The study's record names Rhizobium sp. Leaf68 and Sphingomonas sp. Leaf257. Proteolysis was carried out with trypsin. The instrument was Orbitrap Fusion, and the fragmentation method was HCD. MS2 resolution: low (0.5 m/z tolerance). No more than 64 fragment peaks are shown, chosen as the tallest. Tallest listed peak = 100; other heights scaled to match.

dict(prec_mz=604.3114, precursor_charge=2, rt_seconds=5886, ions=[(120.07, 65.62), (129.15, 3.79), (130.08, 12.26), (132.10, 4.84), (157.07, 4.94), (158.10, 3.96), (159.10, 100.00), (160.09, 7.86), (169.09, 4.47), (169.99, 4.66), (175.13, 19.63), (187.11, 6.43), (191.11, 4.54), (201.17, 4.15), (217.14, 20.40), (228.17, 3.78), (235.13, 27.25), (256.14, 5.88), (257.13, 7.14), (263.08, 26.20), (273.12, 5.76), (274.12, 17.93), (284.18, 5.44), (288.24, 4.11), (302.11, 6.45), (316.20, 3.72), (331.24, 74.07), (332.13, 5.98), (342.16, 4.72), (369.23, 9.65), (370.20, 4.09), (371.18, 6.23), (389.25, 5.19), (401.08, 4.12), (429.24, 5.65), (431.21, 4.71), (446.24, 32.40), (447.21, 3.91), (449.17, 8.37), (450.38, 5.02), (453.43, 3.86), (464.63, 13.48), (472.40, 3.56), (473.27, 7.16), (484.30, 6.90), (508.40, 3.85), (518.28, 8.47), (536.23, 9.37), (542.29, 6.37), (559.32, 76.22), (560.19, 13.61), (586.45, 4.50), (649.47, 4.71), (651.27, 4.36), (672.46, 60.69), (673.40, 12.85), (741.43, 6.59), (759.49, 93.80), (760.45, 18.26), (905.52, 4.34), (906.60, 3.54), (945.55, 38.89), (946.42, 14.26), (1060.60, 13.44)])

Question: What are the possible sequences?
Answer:
#1 FDWSLLDGVR [99%]

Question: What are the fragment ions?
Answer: y1-H2O 157.07 | W immonium 159.10 | y1 175.13 | a2 235.13 | y2-H2O 256.14 | y2-NH3 257.13 | b2 263.08 | y2 274.12 | y3 331.24 | y4-NH3 429.24 | b3-H2O 431.21 | y4 446.24 | y4 iso1 447.21 | b3 449.17 | y8^2 473.27 | b4-H2O 518.28 | b4 536.23 | y5-NH3 542.29 | y5 559.32 | y5 iso1 560.19 | y6 672.46 | y6 iso1 673.40 | y7-H2O 741.43 | y7 759.49 | y7 iso1 760.45 | y8 945.55 | y8 iso1 946.42 | y9 1060.60

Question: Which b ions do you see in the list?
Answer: b2, b3 and b4.

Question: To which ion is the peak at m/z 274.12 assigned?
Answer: Peak at m/z 274.12, assigned y2: the last 2 residues (VR), charge 1+.

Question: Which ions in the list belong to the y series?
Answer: y1, y2, y3, y4, y5, y6, y7, y8 and y9.

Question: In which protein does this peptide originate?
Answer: N-(5'-phosphoribosyl)anthranilate isomerase (trpF, A0A7Y7QU96, Sphingomonas sanguinis), residues 147 to 156.